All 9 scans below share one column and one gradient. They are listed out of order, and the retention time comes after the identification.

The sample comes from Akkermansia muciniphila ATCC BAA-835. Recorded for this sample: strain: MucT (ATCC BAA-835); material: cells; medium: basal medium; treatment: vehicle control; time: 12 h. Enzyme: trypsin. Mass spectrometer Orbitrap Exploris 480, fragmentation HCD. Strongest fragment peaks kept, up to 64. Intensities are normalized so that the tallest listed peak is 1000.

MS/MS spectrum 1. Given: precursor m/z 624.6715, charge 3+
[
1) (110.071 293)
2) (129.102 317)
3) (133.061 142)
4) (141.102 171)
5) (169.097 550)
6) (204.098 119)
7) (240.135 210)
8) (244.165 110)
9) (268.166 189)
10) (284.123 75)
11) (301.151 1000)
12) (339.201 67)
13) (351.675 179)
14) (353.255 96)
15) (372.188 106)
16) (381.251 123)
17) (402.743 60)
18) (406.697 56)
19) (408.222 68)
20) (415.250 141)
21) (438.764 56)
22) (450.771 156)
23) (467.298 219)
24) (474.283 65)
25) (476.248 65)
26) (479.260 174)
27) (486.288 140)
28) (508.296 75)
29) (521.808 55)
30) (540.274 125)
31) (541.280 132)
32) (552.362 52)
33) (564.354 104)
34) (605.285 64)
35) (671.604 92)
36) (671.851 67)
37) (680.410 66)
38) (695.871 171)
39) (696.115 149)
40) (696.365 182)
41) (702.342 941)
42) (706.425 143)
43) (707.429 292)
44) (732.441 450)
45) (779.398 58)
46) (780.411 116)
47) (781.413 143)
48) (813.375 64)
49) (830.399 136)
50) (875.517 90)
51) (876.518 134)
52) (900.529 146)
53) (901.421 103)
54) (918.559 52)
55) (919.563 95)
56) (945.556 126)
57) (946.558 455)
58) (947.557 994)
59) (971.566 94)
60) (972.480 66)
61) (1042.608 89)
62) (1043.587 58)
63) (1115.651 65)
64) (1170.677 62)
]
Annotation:
169.097  b3-NH3++
240.135  internal-APA
339.201  internal-QPI
351.675  y6++
406.697  y7-H2O++
408.222  internal-PAPAA
415.250  b8++
450.771  b9++
476.248  y4
479.260  internal-PAPAAA
486.288  b10++
521.808  b11++
564.354  b5
605.285  y5
702.342  y6
732.441  b7
813.375  y7-NH3
830.399  y7
900.529  b9
971.566  b10
972.480  y9
1042.608  b11
1170.677  b12
Shortlist:
1) KPQPIPAPAAAQPEETAR | very high
Elution time: 15.3 minutes

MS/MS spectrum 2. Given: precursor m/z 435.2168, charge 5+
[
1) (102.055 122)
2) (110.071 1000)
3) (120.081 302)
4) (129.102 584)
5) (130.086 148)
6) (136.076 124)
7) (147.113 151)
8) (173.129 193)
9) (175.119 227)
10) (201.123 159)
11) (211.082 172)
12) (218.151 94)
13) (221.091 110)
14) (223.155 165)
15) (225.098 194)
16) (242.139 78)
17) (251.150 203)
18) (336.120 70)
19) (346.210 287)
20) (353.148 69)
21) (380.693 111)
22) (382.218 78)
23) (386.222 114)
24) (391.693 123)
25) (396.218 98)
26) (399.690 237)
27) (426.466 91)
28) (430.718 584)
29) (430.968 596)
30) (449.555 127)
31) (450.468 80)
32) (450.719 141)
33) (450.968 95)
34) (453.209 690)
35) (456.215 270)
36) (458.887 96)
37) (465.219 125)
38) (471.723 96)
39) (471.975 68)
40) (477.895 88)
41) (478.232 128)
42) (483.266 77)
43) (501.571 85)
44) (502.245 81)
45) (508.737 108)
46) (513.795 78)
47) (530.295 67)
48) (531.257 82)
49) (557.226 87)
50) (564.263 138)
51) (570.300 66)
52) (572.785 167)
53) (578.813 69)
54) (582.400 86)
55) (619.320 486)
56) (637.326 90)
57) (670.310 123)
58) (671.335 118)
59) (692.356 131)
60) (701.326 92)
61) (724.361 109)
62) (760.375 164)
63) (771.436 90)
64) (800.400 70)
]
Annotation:
102.055  E immonium
110.071  H immonium
120.081  F immonium
129.102  y1-H2O
130.086  y1-NH3
147.113  y1
201.123  y2-NH3
218.151  y2
225.098  b2
242.139  y5++
346.210  y4
391.693  y8-H2O++
453.209  b4
456.215  y9-H2O++
465.219  y9++
478.232  y13+++
483.266  y5
508.737  b8++
564.263  b9-NH3++
570.300  y6
572.785  b9++
578.813  y11++
671.335  y7
800.400  y8
Shortlist:
1) HSLDMRFEKVEETSHGAAK | very high
Elution time: 15.6 minutes

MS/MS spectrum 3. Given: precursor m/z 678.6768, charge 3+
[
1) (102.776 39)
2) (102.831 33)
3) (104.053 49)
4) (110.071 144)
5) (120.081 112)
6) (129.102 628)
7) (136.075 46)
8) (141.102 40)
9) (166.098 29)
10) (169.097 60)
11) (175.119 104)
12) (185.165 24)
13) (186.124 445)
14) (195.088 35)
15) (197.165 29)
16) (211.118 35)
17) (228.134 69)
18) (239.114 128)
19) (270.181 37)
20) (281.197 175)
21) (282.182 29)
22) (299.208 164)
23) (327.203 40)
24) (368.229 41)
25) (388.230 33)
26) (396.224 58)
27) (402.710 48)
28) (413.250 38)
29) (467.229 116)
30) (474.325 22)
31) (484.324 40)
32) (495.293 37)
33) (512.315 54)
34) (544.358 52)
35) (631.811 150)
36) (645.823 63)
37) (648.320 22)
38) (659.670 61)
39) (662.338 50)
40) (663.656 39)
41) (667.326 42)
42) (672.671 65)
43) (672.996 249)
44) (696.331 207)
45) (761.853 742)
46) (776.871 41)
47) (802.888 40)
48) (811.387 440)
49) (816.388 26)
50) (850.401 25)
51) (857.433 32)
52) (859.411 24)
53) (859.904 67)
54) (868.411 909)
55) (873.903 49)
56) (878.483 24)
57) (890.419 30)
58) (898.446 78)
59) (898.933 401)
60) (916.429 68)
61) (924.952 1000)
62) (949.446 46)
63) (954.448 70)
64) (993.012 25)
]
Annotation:
104.053  M immonium
141.102  b3-H2O++
169.097  b2-NH3
175.119  y1
186.124  b2
228.134  internal-LN
281.197  b3-H2O
282.182  b3-NH3
299.208  b3
327.203  internal-LNV
388.230  y3
396.224  b4-NH3
402.710  y6++
413.250  b4
467.229  y7++
484.324  a5
495.293  b5-NH3
512.315  b5
631.811  y10++
648.320  y5
659.670  y16+++
672.671  precursor-H2O+++
672.996  precursor-NH3+++
696.331  y11++
761.853  y12++
811.387  y13++
859.411  y14-H2O++
859.904  y14-NH3++
868.411  y14++
916.429  y7-NH3
924.952  y15++
Shortlist:
1) GKLNVMESLEERMENVR | very high
Elution time: 33.9 minutes

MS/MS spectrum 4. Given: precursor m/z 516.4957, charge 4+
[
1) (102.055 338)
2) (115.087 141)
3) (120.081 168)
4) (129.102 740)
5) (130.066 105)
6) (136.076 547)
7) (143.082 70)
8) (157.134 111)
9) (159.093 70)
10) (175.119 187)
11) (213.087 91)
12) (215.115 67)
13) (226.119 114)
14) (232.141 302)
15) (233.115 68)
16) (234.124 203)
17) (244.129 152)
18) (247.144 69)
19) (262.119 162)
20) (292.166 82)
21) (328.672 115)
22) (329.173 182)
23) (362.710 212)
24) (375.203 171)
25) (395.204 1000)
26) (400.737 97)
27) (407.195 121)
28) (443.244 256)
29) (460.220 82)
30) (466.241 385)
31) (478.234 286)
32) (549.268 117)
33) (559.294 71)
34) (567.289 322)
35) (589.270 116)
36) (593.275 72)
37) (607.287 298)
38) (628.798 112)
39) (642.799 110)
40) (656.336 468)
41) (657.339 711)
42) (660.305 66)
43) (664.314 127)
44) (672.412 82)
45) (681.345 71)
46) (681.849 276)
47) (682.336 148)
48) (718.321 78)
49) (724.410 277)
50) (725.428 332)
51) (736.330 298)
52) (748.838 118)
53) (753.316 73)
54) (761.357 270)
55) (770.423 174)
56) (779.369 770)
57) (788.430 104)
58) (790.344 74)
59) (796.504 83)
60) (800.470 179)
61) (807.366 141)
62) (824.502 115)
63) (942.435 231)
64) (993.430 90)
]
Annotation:
102.055  E immonium
115.087  internal-AA-CO
136.076  Y immonium
143.082  internal-AA
159.093  W immonium
175.119  y1
213.087  internal-PD
215.115  y2-NH3
232.141  y2
244.129  internal-DK
292.166  b2
395.204  y3
407.195  internal-DKY
466.241  y4
567.289  y5
593.275  y10++
607.287  b4
628.798  y11++
642.799  b10++
664.314  y12++
718.321  b5-H2O
736.330  b5
748.838  b12++
761.357  y7-H2O
779.369  y7
790.344  b6-NH3
807.366  b6
942.435  y8
993.430  b8
Shortlist:
1) KYWEEAADKYPDTAYGR | very high
Elution time: 22.0 minutes

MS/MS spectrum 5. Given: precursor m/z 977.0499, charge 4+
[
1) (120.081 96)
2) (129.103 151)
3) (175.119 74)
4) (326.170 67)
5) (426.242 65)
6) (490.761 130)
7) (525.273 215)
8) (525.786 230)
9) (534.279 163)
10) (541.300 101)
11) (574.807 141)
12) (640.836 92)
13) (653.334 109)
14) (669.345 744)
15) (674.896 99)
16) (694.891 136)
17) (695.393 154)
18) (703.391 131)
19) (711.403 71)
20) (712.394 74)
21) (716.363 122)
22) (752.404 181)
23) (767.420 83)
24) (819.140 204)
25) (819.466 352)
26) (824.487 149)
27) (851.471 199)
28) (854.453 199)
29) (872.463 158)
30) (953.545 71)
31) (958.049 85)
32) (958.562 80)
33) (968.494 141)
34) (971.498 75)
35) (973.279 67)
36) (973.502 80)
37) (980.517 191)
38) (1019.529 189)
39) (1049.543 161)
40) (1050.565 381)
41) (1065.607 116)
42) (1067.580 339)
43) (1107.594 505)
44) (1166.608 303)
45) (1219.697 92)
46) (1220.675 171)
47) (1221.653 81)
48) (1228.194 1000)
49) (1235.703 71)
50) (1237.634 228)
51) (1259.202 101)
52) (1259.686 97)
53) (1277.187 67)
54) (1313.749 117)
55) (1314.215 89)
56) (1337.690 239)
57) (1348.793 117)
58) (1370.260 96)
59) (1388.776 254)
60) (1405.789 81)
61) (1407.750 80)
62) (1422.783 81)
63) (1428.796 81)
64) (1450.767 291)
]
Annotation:
120.081  F immonium
175.119  y1
326.170  internal-PLD
426.242  b9++
490.761  b10++
525.273  b11-H2O++
525.786  y9++
534.279  b11++
541.300  internal-PLDSK
574.807  b12-H2O++
640.836  b13++
653.334  b7
669.345  b14++
694.891  y13++
695.393  y13++ isotope
752.404  b8
767.420  y6
819.140  y23+++
851.471  b9
854.453  y7
958.049  y18++
980.517  b10
1049.543  b11-H2O
1050.565  y9
1065.607  y20++
1107.594  y10
1166.608  b12
1219.697  y23-NH3++
1220.675  y11
1228.194  y23++
1259.202  b25++
1259.686  y36+++
1337.690  b14
1370.260  y26++
1388.776  y13
1450.767  b15
Shortlist:
1) AGVRPGDVVESVNGIPLDSKGLIKDPALGPVSANFLFR | high
Elution time: 41.3 minutes

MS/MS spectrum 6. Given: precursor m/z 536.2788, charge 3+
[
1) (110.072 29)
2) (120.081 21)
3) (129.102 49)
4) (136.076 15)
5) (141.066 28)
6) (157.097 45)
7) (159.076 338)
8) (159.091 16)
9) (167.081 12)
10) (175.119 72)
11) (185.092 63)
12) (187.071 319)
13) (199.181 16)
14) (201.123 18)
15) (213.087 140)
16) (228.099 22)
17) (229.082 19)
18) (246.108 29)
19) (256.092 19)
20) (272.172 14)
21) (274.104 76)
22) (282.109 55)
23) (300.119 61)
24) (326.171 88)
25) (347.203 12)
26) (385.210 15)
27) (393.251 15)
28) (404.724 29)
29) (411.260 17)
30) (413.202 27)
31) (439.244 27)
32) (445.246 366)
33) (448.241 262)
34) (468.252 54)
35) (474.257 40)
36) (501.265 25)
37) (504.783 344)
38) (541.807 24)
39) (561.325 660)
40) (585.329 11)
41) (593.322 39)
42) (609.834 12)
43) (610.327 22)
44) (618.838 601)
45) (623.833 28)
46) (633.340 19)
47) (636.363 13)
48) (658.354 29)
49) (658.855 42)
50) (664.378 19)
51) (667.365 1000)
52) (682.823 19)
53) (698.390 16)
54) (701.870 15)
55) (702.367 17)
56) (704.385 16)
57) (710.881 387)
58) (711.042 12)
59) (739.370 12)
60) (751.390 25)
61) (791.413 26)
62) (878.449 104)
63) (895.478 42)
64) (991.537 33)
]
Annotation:
120.081  F immonium
157.097  internal-SP-CO
159.076  a2
167.081  internal-SP-H2O
175.119  y1
185.092  internal-SP
187.071  b2
201.123  internal-IS
213.087  internal-PD
246.108  a3
256.092  b3-H2O
274.104  b3
282.109  internal-SPD-H2O
300.119  internal-SPD
326.171  internal-PDL
347.203  y3
404.724  y7++
413.202  internal-SPDL
445.246  y12+++
448.241  y8++
474.257  y13+++
504.783  y9++
561.325  y10++
609.834  y11-H2O++
610.327  y11-NH3++
618.838  y11++
633.340  y5-NH3
658.354  y12-H2O++
658.855  y12-NH3++
667.365  y12++
701.870  y13-H2O++
702.367  y13-NH3++
704.385  y6-NH3
710.881  y13++
791.413  y7-NH3
878.449  y8-NH3
895.478  y8
991.537  y9-NH3
Shortlist:
1) DASPDLISSAFRTAR | very high
Elution time: 30.7 minutes

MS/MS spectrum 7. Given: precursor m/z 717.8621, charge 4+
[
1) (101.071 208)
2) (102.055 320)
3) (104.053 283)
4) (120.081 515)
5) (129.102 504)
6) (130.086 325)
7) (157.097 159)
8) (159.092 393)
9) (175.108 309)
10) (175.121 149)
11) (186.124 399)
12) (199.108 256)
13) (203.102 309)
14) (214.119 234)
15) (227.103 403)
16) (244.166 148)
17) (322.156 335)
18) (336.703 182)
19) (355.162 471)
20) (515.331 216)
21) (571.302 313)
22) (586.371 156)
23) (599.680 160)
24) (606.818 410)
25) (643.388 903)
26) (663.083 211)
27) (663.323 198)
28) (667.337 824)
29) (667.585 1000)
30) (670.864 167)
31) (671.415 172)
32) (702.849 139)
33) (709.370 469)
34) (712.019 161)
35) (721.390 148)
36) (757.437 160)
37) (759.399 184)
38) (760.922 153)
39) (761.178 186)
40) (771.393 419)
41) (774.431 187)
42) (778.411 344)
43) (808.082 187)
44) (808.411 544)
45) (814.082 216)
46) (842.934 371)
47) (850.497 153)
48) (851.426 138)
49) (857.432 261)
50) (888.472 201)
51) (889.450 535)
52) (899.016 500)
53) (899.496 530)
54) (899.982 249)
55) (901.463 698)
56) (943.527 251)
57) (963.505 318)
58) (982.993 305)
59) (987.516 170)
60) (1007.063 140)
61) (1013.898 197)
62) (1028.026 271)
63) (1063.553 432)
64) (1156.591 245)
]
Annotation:
101.071  Q immonium
102.055  E immonium
104.053  M immonium
159.092  W immonium
175.108  a2
175.121  y1
203.102  b2
336.703  y5++
355.162  internal-PEQ
571.302  y9++
606.818  y10++
667.337  y22++++
667.585  y22++++ isotope
670.864  y11++
709.370  y18+++
721.390  y12++
771.393  y19+++
778.411  y13++
814.082  y20+++
842.934  y14++
889.450  y22+++
963.505  y16++
1028.026  y17++
1063.553  y18++
1156.591  y19++
Shortlist:
1) TTPEQWAEQLENTKAPWGEIRMPR | very high
Elution time: 41.5 minutes

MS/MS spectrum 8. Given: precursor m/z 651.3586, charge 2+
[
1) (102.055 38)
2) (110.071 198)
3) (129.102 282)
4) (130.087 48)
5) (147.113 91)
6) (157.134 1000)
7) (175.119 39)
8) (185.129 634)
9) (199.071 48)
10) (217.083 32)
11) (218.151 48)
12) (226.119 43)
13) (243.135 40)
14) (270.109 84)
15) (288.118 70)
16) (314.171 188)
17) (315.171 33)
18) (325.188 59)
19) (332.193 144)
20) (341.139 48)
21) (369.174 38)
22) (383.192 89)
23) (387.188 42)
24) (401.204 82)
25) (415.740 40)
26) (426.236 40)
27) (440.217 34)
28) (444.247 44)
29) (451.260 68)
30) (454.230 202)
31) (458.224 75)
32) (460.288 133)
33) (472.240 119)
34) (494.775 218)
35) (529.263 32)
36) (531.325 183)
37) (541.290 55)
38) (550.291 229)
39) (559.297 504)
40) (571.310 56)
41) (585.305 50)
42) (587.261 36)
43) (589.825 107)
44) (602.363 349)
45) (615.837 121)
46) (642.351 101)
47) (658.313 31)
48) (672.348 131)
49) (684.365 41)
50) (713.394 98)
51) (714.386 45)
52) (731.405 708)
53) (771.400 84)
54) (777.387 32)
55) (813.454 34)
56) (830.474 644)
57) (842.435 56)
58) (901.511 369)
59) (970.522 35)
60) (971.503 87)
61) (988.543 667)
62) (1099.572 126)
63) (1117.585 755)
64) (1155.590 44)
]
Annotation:
102.055  E immonium
129.102  y1-H2O
130.087  y1-NH3
147.113  y1
157.134  a2
185.129  b2
199.071  internal-ES-H2O
217.083  internal-ES
218.151  y2
243.135  internal-IE
270.109  internal-ESA-H2O
288.118  internal-ESA
314.171  b3
332.193  y3
383.192  b4-H2O
387.188  internal-ESAV
401.204  b4
415.740  y8++
444.247  a5
451.260  y9++
454.230  b5-H2O
460.288  y4
472.240  b5
494.775  y10++
531.325  y5
550.291  y11-H2O++
559.297  y11++
571.310  b6
602.363  y6
615.837  y12++
642.351  precursor-H2O++
713.394  y7-H2O
714.386  y7-NH3
731.405  y7
813.454  y8-NH3
830.474  y8
901.511  y9
970.522  b10
988.543  y10
1099.572  y11-H2O
1117.585  y11
Shortlist:
1) AIESAVEAAKNAK | very high
Elution time: 14.9 minutes

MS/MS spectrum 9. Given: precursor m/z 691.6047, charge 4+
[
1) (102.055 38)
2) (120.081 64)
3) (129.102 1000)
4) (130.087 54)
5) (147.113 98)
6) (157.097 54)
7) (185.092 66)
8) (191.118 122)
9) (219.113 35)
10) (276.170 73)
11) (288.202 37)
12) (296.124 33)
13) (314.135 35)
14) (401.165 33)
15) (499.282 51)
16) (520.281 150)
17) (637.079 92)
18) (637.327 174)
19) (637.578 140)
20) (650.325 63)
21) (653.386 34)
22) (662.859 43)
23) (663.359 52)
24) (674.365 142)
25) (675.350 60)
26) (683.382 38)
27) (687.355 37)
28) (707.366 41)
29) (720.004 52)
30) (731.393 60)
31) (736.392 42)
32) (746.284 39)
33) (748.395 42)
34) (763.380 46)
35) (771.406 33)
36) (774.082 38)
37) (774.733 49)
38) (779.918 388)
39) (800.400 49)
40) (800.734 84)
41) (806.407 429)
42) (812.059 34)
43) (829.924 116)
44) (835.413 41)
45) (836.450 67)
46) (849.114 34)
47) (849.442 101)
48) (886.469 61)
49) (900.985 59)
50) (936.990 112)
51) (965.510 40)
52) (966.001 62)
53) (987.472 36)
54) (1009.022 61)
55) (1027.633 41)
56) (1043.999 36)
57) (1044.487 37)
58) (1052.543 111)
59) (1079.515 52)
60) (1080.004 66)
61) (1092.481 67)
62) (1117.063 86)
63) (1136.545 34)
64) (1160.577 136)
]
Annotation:
102.055  E immonium
120.081  F immonium
129.102  y1-H2O
130.087  y1-NH3
147.113  y1
191.118  a2
219.113  b2
296.124  internal-PSE-H2O
314.135  internal-PSE
520.281  y13+++
637.079  y22++++
637.327  y22++++ isotope
637.578  y22++++ 2nd isotope
662.859  y11++
663.359  y11++ isotope
687.355  precursor-NH3++++
731.393  y12++
771.406  y13-NH3++
779.918  y13++
806.407  y21+++
835.413  b22+++
836.450  y14++
849.114  y22+++
900.985  y15++
965.510  y16++
1009.022  y17++
1052.543  y18++
1092.481  b10
1117.063  y19++
1160.577  y20++
Shortlist:
1) AFKPSESSEELPHAERQHMLQAIK | very high
Elution time: 20.5 minutes